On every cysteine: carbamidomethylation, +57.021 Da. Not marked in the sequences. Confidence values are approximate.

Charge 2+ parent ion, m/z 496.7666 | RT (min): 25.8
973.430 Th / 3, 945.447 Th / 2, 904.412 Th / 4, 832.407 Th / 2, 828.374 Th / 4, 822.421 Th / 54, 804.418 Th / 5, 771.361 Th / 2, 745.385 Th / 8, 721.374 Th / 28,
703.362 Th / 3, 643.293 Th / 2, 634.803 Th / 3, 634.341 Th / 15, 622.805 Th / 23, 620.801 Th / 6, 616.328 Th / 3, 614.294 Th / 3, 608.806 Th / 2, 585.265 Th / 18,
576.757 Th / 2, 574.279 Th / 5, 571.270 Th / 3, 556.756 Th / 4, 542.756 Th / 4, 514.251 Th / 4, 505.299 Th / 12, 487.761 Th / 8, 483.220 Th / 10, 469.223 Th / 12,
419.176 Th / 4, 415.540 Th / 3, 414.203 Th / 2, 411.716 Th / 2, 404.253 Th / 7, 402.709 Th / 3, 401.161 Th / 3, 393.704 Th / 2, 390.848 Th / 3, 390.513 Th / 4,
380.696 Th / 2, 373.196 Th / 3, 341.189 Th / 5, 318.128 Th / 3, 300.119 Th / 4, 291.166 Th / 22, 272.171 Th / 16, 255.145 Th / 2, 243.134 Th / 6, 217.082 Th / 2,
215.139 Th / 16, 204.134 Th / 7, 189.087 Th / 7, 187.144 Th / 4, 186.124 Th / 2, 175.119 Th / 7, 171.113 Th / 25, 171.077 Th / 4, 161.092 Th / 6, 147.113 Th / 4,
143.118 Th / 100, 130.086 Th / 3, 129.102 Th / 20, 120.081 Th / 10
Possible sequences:
  GITSETISGK [99%]
Modifications: none; Molecular formula: C41H73N11O17; Calculated mass: 991.5186 Da; Matched intensity: 66%; Bonds covered: 8 of 9; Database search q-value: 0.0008; Protein's organism: Dicentrarchus labrax; Precursor neutral mass: 991.519 Da
Annotation:
* 129.102 = y1-H2O
* 130.086 = y1-NH3
* 143.118 = a2
* 147.113 = y1
* 161.092 = internal TS-CO
* 171.077 = internal TS-H2O
* 171.113 = b2
* 186.124 = y2-H2O
* 187.144 = internal IT-CO
* 189.087 = internal TS
* 204.134 = y2
* 215.139 = internal IT
* 217.082 = internal SE
* 291.166 = y3
* 300.119 = internal TSE-H2O
* 318.128 = internal TSE
* 402.709 = y8-H2O++
* 404.253 = y4
* 411.716 = y8++
* 419.176 = internal TSET
* 487.761 = p-H2O++
* 505.299 = y5
* 571.270 = b6-H2O
* 616.328 = y6-H2O
* 634.341 = y6
* 703.362 = y7-H2O
* 721.374 = y7
* 804.418 = y8-H2O
* 822.421 = y8

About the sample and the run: Organism(s): Dicentrarchus labrax. The sample: material: blood serum. Proteins were proteolysed with trypsin. The instrument used was Orbitrap Exploris 480.